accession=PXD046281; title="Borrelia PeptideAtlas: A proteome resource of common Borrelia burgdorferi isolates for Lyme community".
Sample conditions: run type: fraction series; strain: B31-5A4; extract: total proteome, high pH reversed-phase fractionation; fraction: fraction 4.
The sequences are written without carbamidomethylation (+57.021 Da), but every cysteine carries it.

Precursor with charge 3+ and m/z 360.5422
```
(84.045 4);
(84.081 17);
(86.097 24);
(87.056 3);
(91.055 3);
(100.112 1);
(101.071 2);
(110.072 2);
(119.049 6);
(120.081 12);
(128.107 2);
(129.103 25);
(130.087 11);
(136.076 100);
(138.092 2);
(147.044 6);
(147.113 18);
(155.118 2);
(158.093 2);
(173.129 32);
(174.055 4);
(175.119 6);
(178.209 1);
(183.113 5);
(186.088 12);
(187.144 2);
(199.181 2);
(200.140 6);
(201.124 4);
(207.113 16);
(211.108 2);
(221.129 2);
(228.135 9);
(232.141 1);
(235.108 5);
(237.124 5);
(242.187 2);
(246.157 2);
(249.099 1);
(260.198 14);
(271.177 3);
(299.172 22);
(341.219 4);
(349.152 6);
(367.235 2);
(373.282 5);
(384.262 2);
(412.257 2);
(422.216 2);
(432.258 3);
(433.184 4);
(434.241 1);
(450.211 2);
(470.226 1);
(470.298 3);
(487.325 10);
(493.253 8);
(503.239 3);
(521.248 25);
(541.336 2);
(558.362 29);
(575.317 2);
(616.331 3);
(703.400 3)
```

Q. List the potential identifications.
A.
* KLAS(+79.97)INILK - 0.99

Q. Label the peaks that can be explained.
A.
y1	147.113
y2	260.198
y3	373.282
y3(2+)	187.144
y4	487.325
b2	242.187
y1-H2O	129.103
y1-NH3	130.087
y4-NH3	470.298
immonium K-NH3	84.081
immonium L/I	86.097
immonium N	87.056

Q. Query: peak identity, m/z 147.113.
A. At m/z 147.113 the ion is y1, which denotes the last residue (K), charge 1+.

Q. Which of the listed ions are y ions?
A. y1, y2, y3 and y4.